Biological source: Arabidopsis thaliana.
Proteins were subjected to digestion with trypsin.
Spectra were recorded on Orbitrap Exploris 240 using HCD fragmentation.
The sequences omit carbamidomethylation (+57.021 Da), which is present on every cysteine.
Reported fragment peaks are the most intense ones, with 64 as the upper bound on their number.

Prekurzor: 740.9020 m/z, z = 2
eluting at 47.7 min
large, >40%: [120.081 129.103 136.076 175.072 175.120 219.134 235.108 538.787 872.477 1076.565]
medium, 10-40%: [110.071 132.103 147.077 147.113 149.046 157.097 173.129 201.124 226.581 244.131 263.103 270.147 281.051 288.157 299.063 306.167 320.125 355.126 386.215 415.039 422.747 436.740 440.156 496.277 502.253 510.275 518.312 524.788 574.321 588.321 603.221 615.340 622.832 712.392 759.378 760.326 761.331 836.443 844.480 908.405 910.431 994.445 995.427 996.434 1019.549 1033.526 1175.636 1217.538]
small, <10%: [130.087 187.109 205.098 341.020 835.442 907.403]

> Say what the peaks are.
120.081  immonium F
538.787  b10++
1076.565  b10
872.477  b8
219.134  y2
110.071  immonium H
306.167  y3
132.103  y1
1175.636  b11
1019.549  b9
436.740  b8++
502.253  b4
615.340  b5
622.832  b12-H2O++
588.321  b11++
844.480  a8
288.157  y3-H2O
510.275  b9++
201.124  y2-H2O
244.131  GVS internal

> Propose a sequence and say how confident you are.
{"LNHHLSGLFGVSSL": "firm"}

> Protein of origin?
Photosystem I P700 chlorophyll a apoprotein A2 (psaB, P56767), residues 175 to 188; it is shared, with other genes numbering 1.

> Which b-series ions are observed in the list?
b4, b5, b8, b9, b10 and b11.

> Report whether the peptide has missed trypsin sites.
Count: 0.